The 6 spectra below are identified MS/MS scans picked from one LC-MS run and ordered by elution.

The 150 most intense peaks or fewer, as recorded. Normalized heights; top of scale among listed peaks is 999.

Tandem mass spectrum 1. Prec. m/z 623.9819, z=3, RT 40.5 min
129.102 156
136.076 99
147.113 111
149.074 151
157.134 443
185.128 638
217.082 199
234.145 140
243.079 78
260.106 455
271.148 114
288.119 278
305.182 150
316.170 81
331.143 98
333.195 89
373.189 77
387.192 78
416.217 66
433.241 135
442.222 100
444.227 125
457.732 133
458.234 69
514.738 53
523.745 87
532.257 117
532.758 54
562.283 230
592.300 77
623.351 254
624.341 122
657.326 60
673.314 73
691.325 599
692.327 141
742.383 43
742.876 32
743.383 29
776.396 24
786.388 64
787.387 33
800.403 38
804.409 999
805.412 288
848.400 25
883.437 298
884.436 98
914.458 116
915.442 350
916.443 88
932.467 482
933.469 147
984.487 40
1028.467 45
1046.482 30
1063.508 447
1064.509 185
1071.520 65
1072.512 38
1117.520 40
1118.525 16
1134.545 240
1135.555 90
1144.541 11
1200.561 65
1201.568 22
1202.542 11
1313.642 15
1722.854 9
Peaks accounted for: 592.300 = y6; 786.388 = y8 +GH; 883.437 = y9 +P; 442.222 = y9++; 984.487 = y10 +T; 1071.520 = y11 +S; 1200.561 = y12 +E; 1313.642 = y13 +I; 657.326 = y13++; 742.383 = y15++ +VA; 217.082 = b2 +TD; 288.119 = b3 +A; 387.192 = b4 +V; 776.396 = b16++; 787.387 = y8 isotope; 884.436 = y9 isotope; 1201.568 = y12 isotope
Plausible peptides: {"TDAVVAIESTPGHSSVSGR": 0.99}
PTMs: none
Molecular formula: C77H128N24O30
Bond coverage: 11 of 18
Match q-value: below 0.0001

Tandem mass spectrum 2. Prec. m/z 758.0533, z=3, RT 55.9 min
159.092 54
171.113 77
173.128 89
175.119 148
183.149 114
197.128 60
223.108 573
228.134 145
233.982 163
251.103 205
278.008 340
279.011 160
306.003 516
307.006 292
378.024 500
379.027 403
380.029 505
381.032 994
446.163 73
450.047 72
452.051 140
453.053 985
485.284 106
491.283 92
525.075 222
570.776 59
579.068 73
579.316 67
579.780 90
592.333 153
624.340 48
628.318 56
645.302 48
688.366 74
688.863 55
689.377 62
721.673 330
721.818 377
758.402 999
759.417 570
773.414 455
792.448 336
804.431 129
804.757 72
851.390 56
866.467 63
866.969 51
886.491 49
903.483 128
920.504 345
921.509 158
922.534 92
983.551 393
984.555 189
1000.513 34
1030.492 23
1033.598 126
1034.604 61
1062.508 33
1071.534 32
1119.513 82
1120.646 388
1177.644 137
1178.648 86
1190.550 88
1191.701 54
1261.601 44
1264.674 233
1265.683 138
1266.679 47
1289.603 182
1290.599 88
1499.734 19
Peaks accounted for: 175.119 = y1 +R; 773.414 = y7; 886.491 = y8 +I; 983.551 = y9 +P; 628.318 = b5; 1071.534 = b10; 579.780 = b11++ +S; 1289.603 = b12 +M; 645.302 = b12++; 1499.734 = b14 +PI; 223.108 = y4-NH3++; 570.776 = b11-H2O++; 1261.601 = a12; 984.555 = y9 isotope; 1290.599 = b12 isotope
Plausible peptides: {"RKPMDSIGGESMPIPTIDTAR": 0.90}
PTMs: none
Molecular formula: C95H162N28O32S2
Bond coverage: 7 of 20
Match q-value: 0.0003

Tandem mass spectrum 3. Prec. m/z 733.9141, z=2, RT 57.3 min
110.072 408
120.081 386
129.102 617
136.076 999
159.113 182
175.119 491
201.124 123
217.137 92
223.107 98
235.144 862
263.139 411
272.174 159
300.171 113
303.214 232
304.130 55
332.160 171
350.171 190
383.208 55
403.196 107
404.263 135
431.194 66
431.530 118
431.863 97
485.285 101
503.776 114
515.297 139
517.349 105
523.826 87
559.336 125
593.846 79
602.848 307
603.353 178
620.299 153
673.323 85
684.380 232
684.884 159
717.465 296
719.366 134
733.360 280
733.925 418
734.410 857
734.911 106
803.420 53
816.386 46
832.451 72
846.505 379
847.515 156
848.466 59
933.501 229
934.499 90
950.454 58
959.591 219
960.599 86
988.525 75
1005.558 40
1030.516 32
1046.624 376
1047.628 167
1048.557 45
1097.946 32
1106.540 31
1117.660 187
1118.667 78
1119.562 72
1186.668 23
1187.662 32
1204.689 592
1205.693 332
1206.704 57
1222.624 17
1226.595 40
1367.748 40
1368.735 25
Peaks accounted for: 175.119 = y1 +R; 303.214 = y2 +K; 404.263 = y3 +T; 517.349 = y4 +L; 717.465 = y6 +SL; 846.505 = y7 +E; 959.591 = y8 +L; 1046.624 = y9 +S; 1117.660 = y10 +A; 559.336 = y10++; 1204.689 = y11 +S; 602.848 = y11++; 1367.748 = y12 +Y; 684.380 = y12++; 263.139 = b2 +VY; 350.171 = b3 +S; 515.297 = y9-NH3++; 1186.668 = y11-H2O; 1187.662 = y11-NH3; 593.846 = y11-H2O++; 332.160 = b3-H2O; 403.196 = b4-H2O; 235.144 = a2; 201.124 = internal-SL; 136.076 = imm(Y); 603.353 = y11++ isotope; 684.884 = y12++ isotope; 847.515 = y7 isotope; 960.599 = y8 isotope; 1047.628 = y9 isotope; 1118.667 = y10 isotope; 1205.693 = y11 isotope; 1206.704 = y11 2nd isotope
Plausible peptides: {"VYSASLESLLTKR": 0.99}
PTMs: none
Molecular formula: C65H111N17O21
Bond coverage: 11 of 12
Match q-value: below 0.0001

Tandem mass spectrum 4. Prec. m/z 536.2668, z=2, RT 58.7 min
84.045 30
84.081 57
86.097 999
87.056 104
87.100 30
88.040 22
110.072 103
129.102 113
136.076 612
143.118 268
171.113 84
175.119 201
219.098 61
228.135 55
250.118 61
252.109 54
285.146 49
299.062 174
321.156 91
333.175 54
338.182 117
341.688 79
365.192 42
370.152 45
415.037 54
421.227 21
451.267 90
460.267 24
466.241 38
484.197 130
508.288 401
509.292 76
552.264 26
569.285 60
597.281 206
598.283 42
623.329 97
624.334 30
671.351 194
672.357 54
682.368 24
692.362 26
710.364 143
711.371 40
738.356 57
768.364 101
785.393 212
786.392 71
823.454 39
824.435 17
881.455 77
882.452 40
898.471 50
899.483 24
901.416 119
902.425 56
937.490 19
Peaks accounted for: 175.119 = y1 +R; 460.267 = y3 +WV; 623.329 = y4 +Y; 738.356 = y5 +D; 901.416 = y6 +Y; 171.113 = b2 +AV; 143.118 = a2; 88.040 = imm(D); 136.076 = imm(Y); 624.334 = y4 isotope; 902.425 = y6 isotope
Plausible peptides: {"AVYDYWVR": 0.99}
PTMs: none
Molecular formula: C52H70N12O13
Bond coverage: 5 of 7
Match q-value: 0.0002
Probable co-eluting peptide: MTHNLLLNYGLYR (3+), giving 338.182 = y2; 370.152 = b3; 451.267 = y3; 484.197 = b4; 508.288 = y4; 597.281 = b5; 671.351 = y5; 710.364 = b6; 785.393 = y6; 823.454 = b7; 937.490 = b8

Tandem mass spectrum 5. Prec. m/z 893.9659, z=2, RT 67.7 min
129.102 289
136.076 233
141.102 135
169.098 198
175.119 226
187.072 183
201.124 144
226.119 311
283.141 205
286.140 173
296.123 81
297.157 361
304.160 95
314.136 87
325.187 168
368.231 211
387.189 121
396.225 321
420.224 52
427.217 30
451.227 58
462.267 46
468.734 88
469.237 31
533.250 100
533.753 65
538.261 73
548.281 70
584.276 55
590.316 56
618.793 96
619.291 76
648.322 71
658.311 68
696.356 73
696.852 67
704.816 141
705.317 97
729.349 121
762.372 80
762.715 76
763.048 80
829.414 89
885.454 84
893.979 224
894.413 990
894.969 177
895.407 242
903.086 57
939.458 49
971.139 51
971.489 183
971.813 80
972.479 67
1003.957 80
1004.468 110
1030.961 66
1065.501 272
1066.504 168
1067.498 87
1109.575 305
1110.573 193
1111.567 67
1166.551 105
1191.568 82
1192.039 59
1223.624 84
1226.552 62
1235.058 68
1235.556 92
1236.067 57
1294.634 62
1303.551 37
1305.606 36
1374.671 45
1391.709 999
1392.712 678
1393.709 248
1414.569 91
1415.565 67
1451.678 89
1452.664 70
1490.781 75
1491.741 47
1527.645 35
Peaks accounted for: 175.119 = y1 +R; 1109.575 = y9; 1223.624 = y10 +N; 1391.709 = y12 +PA; 696.356 = y12++; 1490.781 = y13 +V; 169.098 = b2 +AP; 297.157 = b3 +Q; 396.225 = b4 +V; 1374.671 = y12-NH3; 141.102 = a2; 368.231 = a4; 885.454 = prec-NH3++; 283.141 = internal-PAN; 325.187 = internal-PQV; 696.852 = y12++ isotope; 1110.573 = y9 isotope; 1111.567 = y9 2nd isotope; 1392.712 = y12 isotope; 1393.709 = y12 2nd isotope
Plausible peptides: {"APQVPANPQFFSLSQR": 0.99}
PTMs: none
Molecular formula: C81H123N23O23
Bond coverage: 6 of 15
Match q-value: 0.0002

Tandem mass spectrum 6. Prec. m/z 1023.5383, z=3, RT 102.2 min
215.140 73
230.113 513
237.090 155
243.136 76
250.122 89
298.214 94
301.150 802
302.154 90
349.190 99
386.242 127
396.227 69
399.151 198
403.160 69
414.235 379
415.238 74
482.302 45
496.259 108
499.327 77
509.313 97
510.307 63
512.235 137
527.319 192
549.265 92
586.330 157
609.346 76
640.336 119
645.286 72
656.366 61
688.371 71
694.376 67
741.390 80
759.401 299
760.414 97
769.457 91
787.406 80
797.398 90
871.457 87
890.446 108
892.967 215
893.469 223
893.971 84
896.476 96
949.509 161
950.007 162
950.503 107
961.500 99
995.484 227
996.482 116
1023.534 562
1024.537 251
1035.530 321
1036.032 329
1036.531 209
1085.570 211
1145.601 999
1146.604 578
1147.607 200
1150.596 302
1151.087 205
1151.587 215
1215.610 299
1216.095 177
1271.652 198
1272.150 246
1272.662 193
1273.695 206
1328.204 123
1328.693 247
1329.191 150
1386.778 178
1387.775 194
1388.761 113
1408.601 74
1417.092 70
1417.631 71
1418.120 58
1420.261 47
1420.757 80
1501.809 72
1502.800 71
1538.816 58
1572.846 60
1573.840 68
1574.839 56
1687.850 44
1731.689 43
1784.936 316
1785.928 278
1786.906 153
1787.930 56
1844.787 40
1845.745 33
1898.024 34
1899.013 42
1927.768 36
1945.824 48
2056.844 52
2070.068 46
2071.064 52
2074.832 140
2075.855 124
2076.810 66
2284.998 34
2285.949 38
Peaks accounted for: 250.122 = y2 +CK; 349.190 = y3 +V; 496.259 = y4 +F; 609.346 = y5 +L; 1145.601 = y10; 1273.695 = y11 +K; 1386.778 = y12 +I; 1501.809 = y13 +D; 1572.846 = y14 +A; 1784.936 = y16 +PD; 892.967 = y16++; 1898.024 = y17 +L; 949.509 = y17++; 2070.068 = y19 +GD; 1035.530 = y19++; 1150.596 = y21++ +MV; 1271.652 = y23++ +LE; 1328.204 = y24++ +L; 1420.261 = y26++ +AI; 230.113 = b2 +TQ; 301.150 = b3 +A; 414.235 = b4 +I; 527.319 = b5 +L; 396.227 = b4-H2O; 509.313 = b5-H2O; 386.242 = a4; 499.327 = a5; 1023.534 = prec+++; 215.140 = internal-LE-CO; 243.136 = internal-LE; 298.214 = internal-AIL; 399.151 = internal-PDAD; 512.235 = internal-PDADI; 302.154 = b3 isotope; 415.238 = b4 isotope; 893.469 = y16++ isotope; 893.971 = y16++ 2nd isotope; 950.007 = y17++ isotope; 950.503 = y17++ 2nd isotope; 1036.032 = y19++ isotope; 1036.531 = y19++ 2nd isotope; 1146.604 = y10 isotope; 1147.607 = y10 2nd isotope; 1272.150 = y23++ isotope; 1272.662 = y23++ 2nd isotope; 1387.775 = y12 isotope; 1420.757 = y26++ isotope; 1502.800 = y13 isotope; 1573.840 = y14 isotope; 1574.839 = y14 2nd isotope; 1785.928 = y16 isotope; 1899.013 = y17 isotope; 2071.064 = y19 isotope
Plausible peptides: {"TQAILLEMVGDLPDADIKPPENVLFVCK": 0.99}
PTMs: none
Molecular formula: C138H226N32O42S2
Bond coverage: 17 of 27
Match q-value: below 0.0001

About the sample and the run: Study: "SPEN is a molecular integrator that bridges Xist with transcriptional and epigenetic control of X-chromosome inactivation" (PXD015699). Origin (species): Mus musculus. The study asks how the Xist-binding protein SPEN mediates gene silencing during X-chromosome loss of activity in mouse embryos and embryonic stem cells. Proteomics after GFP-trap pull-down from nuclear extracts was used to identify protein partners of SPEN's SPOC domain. Recorded for this sample: material: nuclear extract; extract: GFP-trap immunoprecipitate. Enzyme: trypsin. Tandem mass spectra were obtained on Q Exactive HF-X by means of HCD fragmentation.